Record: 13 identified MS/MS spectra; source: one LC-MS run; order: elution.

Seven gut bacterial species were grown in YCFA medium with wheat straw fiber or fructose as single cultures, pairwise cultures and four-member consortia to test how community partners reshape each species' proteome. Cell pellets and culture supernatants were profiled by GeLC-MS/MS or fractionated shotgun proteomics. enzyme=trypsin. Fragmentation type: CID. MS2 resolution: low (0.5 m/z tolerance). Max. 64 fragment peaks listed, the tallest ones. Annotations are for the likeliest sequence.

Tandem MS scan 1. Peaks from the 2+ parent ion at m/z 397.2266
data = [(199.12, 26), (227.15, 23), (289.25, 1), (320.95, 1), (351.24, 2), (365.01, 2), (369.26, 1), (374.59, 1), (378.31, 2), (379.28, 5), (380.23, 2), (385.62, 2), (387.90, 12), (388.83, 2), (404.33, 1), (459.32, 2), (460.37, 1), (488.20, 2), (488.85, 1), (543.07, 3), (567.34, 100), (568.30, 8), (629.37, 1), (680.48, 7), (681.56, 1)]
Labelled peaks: 567.34 [y5] | 680.48 [y6] | 227.15 [b2] | 488.20 [b4-NH3] | 199.12 [a2] | 387.90 [p-H2O++] | 568.30 [y5 13C] | 681.56 [y6 13C]
Proposed peptide: IIYDAAK
ID confidence: 99%
Other candidates: none
Monoisotopic mass: 792.4382 Da; Bond coverage: 2 of 6; Observed mass: 792.439 Da

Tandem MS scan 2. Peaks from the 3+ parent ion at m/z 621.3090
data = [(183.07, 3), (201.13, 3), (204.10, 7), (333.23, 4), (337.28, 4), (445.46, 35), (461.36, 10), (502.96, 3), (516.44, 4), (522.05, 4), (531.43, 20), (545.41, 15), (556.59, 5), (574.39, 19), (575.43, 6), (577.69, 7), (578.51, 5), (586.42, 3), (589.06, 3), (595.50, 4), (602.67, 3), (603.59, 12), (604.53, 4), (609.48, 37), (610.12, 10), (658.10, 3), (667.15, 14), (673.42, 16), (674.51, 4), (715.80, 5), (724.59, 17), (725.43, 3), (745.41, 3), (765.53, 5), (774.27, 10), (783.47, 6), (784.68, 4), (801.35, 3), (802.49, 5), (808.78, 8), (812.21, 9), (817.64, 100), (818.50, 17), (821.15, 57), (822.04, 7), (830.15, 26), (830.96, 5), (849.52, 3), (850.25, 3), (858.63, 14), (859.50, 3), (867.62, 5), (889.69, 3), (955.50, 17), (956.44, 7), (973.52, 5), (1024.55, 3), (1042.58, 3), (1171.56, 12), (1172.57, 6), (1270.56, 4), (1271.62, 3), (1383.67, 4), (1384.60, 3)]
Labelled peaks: 204.10 [y2] | 333.23 [y3] | 461.36 [y4] | 574.39 [y5] | 673.42 [y6] | 337.28 [y6++] | 802.49 [y7] | 889.69 [y8] | 445.46 [y8++] | 502.96 [y9++] | 531.43 [y10++] | 589.06 [y11++] | 667.15 [y12++] | 724.59 [y13++] | 774.27 [y14++] | 817.64 [y15++] | 545.41 [y15+++] | 801.35 [b7] | 973.52 [b9] | 595.50 [b11++] | 830.15 [b15++] | 783.47 [b7-H2O] | 955.50 [b9-H2O] | 1171.56 [b11-H2O] | 1270.56 [b12-H2O] | 1383.67 [b13-H2O] | 821.15 [b15-H2O++] | 201.13 [a2] | 808.78 [y15-H2O++ or y15-NH3++] | 575.43 [y5 13C] | 674.51 [y6 13C] | 1172.57 [b11-H2O 13C] | 1271.62 [b12-H2O 13C] | 1384.60 [b13-H2O 13C]
Proposed peptide: EVSVDRDGDSEVLKEGK
ID confidence: 99%
Other candidates: none
Monoisotopic mass: 1860.9065 Da; Bond coverage: 14 of 16; Observed mass: 1860.905 Da

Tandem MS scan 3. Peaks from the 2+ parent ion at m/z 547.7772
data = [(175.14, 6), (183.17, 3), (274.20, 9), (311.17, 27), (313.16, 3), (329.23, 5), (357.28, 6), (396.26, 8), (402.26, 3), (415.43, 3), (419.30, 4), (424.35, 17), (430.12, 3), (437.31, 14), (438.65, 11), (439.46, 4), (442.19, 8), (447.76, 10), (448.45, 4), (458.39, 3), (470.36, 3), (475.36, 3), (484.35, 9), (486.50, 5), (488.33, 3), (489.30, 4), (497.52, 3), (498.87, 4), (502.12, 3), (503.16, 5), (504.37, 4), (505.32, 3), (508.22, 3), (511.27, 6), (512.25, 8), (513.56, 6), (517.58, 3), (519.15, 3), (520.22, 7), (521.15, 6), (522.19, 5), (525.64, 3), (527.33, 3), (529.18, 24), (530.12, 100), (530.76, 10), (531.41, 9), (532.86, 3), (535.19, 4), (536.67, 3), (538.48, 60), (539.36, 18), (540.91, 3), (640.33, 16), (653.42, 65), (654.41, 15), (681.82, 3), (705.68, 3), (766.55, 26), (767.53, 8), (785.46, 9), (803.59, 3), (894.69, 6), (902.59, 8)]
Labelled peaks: 175.14 [y1] | 274.20 [y2] | 437.31 [y3] | 538.48 [y4] | 653.42 [y5] | 766.55 [y6] | 447.76 [y7++] | 329.23 [b3] | 442.19 [b4] | 419.30 [y3-H2O] | 183.17 [b2-H2O] | 311.17 [b3-H2O] | 424.35 [b4-H2O] | 640.33 [b6-H2O] | 902.59 [b8-H2O] | 654.41 [y5 13C] | 767.53 [y6 13C]
Proposed peptide: EAQLDTYVR
ID confidence: 99%
Other candidates: none
Monoisotopic mass: 1093.5404 Da; Bond coverage: 7 of 8; Observed mass: 1093.540 Da

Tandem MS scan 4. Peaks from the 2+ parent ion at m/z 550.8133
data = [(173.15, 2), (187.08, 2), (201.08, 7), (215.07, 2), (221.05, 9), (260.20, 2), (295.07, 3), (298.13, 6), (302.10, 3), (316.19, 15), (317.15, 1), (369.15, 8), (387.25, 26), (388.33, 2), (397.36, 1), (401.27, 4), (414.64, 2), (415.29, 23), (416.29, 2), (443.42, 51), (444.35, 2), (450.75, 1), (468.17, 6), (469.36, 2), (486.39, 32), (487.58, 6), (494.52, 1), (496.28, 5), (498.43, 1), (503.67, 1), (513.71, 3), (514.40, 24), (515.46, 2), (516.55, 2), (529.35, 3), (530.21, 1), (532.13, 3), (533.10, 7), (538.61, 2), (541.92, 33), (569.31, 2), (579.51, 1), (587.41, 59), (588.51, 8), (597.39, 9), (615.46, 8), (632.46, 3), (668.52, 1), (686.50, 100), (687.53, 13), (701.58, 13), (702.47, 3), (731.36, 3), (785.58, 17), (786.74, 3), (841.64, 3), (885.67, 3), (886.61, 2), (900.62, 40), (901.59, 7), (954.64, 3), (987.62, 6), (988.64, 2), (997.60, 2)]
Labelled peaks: 260.20 [y2] | 486.39 [y4] | 587.41 [y5] | 686.50 [y6] | 785.58 [y7] | 900.62 [y8] | 987.62 [y9] | 201.08 [b2] | 316.19 [b3] | 415.29 [b4] | 514.40 [b5] | 615.46 [b6] | 841.64 [b8] | 954.64 [b9] | 298.13 [b3-H2O] | 496.28 [b5-H2O] | 597.39 [b6-H2O] | 387.25 [a4] | 541.92 [p-H2O++] | 416.29 [b4 13C] | 487.58 [y4 13C] | 515.46 [b5 13C] | 588.51 [y5 13C] | 687.53 [y6 13C] | 786.74 [y7 13C] | 901.59 [y8 13C] | 988.64 [y9 13C]
Proposed peptide: LSDVVTPELK
ID confidence: 99%
Other candidates: none
Monoisotopic mass: 1099.6125 Da; Bond coverage: 8 of 9; Observed mass: 1099.612 Da

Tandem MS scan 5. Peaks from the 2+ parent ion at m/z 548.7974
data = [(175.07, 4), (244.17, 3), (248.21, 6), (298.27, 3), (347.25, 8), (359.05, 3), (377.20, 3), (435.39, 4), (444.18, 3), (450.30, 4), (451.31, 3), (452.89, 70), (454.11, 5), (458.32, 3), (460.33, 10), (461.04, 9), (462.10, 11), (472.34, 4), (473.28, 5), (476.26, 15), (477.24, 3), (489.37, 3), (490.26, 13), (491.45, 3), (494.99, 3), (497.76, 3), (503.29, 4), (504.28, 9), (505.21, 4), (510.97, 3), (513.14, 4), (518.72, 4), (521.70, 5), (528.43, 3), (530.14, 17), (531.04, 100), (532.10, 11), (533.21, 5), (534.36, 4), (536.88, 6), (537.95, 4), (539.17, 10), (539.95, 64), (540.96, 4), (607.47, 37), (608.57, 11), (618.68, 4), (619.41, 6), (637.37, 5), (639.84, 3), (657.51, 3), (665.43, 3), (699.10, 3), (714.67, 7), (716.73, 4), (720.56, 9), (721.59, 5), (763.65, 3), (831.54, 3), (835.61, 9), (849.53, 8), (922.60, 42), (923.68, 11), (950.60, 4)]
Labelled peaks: 248.21 [y2] | 347.25 [y3] | 460.33 [y4] | 607.47 [y5] | 720.56 [y6] | 835.61 [y7] | 922.60 [y8] | 462.10 [y8++] | 175.07 [b2] | 377.20 [b4] | 490.26 [b5] | 637.37 [b6] | 849.53 [b8] | 950.60 [b9] | 452.89 [y8-H2O++] | 244.17 [b3-H2O] | 472.34 [b5-H2O] | 619.41 [b6-H2O] | 831.54 [b8-H2O] | 539.95 [p-H2O++] | 491.45 [b5 13C] | 608.57 [y5 13C] | 721.59 [y6 13C] | 923.68 [y8 13C]
Proposed peptide: SSSDIFLVTK
ID confidence: 99%
Other candidates: none
Monoisotopic mass: 1095.5812 Da; Bond coverage: 8 of 9; Observed mass: 1095.580 Da

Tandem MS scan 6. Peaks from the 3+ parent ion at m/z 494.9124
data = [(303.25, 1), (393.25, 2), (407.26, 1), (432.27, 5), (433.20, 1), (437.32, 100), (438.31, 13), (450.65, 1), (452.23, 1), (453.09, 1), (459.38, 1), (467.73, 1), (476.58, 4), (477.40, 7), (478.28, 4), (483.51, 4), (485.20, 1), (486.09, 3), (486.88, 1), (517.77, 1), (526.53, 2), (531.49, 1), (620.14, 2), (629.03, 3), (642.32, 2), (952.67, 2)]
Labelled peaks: 432.27 [y3] | 629.03 [y10++] | 952.67 [b8] | 437.32 [b11+++] | 433.20 [y3 13C]
Proposed peptide: IIYFEDGNVEQR
ID confidence: 90%
Other candidates: none
Monoisotopic mass: 1481.7151 Da; Bond coverage: 4 of 11; Observed mass: 1481.715 Da

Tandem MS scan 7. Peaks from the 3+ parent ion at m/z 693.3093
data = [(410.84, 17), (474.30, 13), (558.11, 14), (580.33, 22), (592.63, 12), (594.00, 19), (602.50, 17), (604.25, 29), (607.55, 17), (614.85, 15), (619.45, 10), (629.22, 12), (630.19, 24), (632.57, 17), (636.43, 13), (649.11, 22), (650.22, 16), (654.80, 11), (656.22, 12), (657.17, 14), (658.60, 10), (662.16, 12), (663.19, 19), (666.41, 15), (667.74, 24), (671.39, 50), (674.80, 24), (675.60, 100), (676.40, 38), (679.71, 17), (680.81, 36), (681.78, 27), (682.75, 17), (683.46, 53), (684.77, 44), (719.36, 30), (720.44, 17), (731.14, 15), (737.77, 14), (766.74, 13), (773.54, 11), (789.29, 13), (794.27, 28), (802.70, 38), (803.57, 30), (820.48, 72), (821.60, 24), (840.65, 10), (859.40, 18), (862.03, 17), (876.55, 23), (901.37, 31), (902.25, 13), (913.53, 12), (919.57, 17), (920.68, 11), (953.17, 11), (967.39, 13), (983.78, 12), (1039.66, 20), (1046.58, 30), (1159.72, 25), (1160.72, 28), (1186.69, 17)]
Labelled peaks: 604.25 [y5] | 719.36 [y6] | 820.48 [y7] | 919.57 [y8] | 731.14 [y13++] | 474.30 [b5] | 1046.58 [b11] | 1159.72 [b12] | 580.33 [b12++] | 680.81 [b14++] | 671.39 [b14-H2O++] | 630.19 [b13++ or y11-H2O++] | 802.70 [b9 or y15++] | 720.44 [y6 13C] | 821.60 [y7 13C] | 920.68 [y8 13C]
Proposed peptide: GSAEEGSLADELVTDNEDAR
ID confidence: 90%
Other candidates: none
Monoisotopic mass: 2076.9084 Da; Bond coverage: 7 of 19; Observed mass: 2076.906 Da

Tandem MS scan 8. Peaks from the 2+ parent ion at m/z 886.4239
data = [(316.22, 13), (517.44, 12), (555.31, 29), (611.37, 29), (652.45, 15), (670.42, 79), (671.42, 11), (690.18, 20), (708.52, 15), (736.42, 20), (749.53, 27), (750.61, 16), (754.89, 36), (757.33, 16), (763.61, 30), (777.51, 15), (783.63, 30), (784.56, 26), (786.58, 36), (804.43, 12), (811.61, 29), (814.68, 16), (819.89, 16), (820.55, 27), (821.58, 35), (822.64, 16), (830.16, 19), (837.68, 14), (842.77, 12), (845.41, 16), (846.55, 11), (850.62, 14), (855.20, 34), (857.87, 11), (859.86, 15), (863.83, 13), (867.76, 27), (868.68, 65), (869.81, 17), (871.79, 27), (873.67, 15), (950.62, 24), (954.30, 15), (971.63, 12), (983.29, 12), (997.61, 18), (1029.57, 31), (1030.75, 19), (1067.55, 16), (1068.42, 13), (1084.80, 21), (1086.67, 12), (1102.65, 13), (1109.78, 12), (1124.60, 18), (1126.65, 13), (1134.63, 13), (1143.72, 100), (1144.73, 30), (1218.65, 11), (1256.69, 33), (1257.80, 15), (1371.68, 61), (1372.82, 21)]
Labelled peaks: 555.31 [y5] | 670.42 [y6] | 783.63 [y7] | 1029.57 [y9] | 1143.72 [y10] | 1256.69 [y11] | 1371.68 [y12] | 786.58 [y14++] | 1102.65 [b10] | 611.37 [b6-H2O] | 671.42 [y6 13C] | 1030.75 [y9 13C] | 1144.73 [y10 13C] | 1257.80 [y11 13C] | 1372.82 [y12 13C]
Proposed peptide: AETVDLNM[+15.9949]VIDSSYAK
ID confidence: 99%
Other candidates: none
Monoisotopic mass: 1770.8346 Da; Bond coverage: 8 of 15; Observed mass: 1770.833 Da

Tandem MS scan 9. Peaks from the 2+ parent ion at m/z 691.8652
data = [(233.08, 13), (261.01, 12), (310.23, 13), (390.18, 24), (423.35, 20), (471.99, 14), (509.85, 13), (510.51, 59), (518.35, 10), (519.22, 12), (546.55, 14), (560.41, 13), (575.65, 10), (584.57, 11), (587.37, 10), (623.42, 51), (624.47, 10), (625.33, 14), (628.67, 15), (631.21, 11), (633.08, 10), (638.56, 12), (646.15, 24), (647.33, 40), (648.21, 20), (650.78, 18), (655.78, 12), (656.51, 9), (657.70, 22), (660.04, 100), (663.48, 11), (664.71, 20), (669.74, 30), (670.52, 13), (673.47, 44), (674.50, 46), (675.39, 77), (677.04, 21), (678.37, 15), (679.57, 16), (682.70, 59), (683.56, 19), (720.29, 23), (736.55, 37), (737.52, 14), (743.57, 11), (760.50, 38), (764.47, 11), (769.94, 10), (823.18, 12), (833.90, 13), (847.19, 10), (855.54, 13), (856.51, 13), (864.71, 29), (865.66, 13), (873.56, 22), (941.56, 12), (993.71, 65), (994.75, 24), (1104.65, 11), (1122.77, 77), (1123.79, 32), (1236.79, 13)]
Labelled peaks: 310.23 [y2] | 423.35 [y3] | 510.51 [y4] | 623.42 [y5] | 736.55 [y6] | 864.71 [y7] | 993.71 [y8] | 1122.77 [y9] | 390.18 [b3] | 519.22 [b4] | 647.33 [b5] | 760.50 [b6] | 873.56 [b7] | 1236.79 [b10] | 855.54 [b7-H2O] | 856.51 [b7-NH3] | 682.70 [p-H2O++] | 624.47 [y5 13C] | 648.21 [b5 13C] | 737.52 [y6 13C] | 865.66 [y7 13C] | 994.75 [y8 13C] | 1123.79 [y9 13C]
Proposed peptide: M[+15.9949]LEEQILSLYK
ID confidence: 99%
Other candidates: none
Monoisotopic mass: 1381.7163 Da; Bond coverage: 9 of 10; Observed mass: 1381.716 Da

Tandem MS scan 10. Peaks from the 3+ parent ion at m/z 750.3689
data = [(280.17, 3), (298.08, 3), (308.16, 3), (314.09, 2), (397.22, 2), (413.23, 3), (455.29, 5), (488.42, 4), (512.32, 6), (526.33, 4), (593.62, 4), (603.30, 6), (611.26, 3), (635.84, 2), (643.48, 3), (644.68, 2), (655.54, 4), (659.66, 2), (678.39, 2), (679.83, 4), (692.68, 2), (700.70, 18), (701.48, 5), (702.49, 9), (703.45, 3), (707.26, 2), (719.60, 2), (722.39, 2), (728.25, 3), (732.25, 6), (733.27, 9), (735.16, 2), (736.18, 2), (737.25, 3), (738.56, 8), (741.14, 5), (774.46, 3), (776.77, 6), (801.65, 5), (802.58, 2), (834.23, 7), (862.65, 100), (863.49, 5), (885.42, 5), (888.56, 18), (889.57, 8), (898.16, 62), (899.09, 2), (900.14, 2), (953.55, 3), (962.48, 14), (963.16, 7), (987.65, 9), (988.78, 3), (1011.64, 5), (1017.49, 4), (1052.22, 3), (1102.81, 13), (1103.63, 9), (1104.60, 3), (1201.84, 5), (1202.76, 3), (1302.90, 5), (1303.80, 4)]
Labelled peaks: 488.42 [y4] | 722.39 [y6] | 655.54 [y12++] | 862.65 [y16++] | 898.16 [y17++] | 962.48 [y18++] | 455.29 [b4] | 526.33 [b5] | 1052.22 [b20++] | 308.16 [b3-H2O] | 298.08 [a3]
Proposed peptide: [-17.0265]-QTIEAGDELTEGSVNPHDLLK
ID confidence: 90%
Other candidates: none
Monoisotopic mass: 2248.0859 Da; Bond coverage: 7 of 20; Observed mass: 2248.085 Da

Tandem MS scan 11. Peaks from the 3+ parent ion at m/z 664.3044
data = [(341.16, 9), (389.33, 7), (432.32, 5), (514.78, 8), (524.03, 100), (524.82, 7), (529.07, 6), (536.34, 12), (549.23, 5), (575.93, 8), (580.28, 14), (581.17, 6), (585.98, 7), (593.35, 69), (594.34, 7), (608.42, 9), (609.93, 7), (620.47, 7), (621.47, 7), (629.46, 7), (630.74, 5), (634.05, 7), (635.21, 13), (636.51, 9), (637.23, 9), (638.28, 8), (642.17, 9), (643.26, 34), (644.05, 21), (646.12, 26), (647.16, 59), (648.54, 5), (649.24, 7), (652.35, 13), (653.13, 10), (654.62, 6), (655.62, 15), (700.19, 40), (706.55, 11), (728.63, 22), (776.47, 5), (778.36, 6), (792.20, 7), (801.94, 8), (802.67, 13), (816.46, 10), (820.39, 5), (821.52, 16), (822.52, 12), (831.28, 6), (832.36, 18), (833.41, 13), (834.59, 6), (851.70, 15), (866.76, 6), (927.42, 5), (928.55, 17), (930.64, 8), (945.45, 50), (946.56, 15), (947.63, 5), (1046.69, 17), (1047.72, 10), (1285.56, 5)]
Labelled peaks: 389.33 [y3] | 536.34 [y4] | 593.35 [y5] | 706.55 [y6] | 821.52 [y7] | 1046.69 [y9] | 524.03 [y9++] | 580.28 [y10++] | 832.36 [b6] | 945.45 [b7] | 585.98 [b9++] | 1285.56 [b10] | 643.26 [b10++] | 700.19 [b11++] | 728.63 [b12++] | 801.94 [b13++] | 851.70 [b14++] | 514.78 [y9-H2O++] | 927.42 [b7-H2O] | 594.34 [y5 13C] | 946.56 [b7 13C] | 1047.72 [y9 13C]
Proposed peptide: FM[+15.9949]FNEM[+15.9949]LPQDLGFVDR
ID confidence: 90%
Other candidates: none
Monoisotopic mass: 1989.8965 Da; Bond coverage: 8 of 15; Observed mass: 1989.891 Da

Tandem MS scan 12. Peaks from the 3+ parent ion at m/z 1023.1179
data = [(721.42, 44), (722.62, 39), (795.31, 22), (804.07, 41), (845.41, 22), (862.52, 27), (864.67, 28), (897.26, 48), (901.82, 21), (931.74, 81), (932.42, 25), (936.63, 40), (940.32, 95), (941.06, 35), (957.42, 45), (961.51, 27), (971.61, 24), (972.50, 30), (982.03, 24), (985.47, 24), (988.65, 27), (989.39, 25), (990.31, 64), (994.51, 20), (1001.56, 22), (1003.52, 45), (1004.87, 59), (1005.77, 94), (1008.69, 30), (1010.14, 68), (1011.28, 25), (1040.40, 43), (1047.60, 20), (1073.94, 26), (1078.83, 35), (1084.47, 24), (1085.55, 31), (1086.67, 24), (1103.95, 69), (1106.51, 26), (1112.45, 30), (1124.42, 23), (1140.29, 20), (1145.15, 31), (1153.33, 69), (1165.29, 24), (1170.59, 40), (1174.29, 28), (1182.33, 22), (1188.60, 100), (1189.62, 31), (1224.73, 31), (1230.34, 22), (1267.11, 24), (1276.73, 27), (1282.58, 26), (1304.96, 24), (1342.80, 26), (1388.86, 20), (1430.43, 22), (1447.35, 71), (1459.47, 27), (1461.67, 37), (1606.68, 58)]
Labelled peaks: 721.42 [y6] | 971.61 [y8] | 1085.55 [y9] | 1606.68 [y13] | 804.07 [y13++] | 897.26 [y14++] | 940.32 [y15++] | 1103.95 [y18++] | 1153.33 [y19++] | 1188.60 [b11] | 1461.67 [b13] | 1174.29 [b20++] | 1224.73 [b21++] | 1447.35 [b25++] | 845.41 [b8-NH3] | 972.50 [b9-H2O] | 1170.59 [b11-H2O] | 990.31 [y16++ or b9] | 1086.67 [y9 13C] | 1189.62 [b11 13C]
Proposed peptide: M[+15.9949]EDGNSLVQVVSWYDNENSYTSQMVR
ID confidence: 90%
Other candidates: none
Monoisotopic mass: 3066.3335 Da; Bond coverage: 10 of 25; Observed mass: 3066.332 Da

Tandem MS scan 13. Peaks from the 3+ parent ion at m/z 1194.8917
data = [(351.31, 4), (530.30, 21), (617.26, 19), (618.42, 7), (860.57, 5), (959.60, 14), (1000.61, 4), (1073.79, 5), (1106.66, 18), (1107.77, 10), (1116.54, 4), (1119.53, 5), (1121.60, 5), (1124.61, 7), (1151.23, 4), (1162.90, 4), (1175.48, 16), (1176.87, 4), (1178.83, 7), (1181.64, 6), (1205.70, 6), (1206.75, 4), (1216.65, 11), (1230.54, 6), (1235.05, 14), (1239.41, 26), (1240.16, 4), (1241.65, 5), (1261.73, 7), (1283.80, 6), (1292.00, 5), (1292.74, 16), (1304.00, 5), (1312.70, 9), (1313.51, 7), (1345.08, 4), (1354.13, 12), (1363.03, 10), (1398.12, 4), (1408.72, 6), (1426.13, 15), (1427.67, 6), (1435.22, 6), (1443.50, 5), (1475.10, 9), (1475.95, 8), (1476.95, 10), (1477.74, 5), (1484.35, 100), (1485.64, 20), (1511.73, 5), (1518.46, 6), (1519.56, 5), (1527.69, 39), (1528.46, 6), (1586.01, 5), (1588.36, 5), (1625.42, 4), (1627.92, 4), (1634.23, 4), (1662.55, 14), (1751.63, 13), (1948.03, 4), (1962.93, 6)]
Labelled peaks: 530.30 [y5] | 617.26 [y6] | 959.60 [y9] | 1106.66 [y10] | 1205.70 [y11] | 1235.05 [y23++] | 1292.00 [y24++] | 1485.64 [y28++] | 1000.61 [b10] | 1216.65 [b12] | 1239.41 [b24++] | 1312.70 [b25++] | 1363.03 [b26++] | 1527.69 [b29++] | 1354.13 [b26-H2O++] | 1518.46 [b29-H2O++] | 1175.48 [y22-H2O++ or y22-NH3++] | 1426.13 [y27-H2O++ or y27-NH3++] | 618.42 [y6 13C] | 1107.77 [y10 13C] | 1206.75 [y11 13C]
Proposed peptide: ANEVTVTGDIDTPSDFTADDAELVFTQLSPDGNK
ID confidence: 90%
Other candidates: none
Monoisotopic mass: 3581.6533 Da; Bond coverage: 10 of 33; Observed mass: 3581.653 Da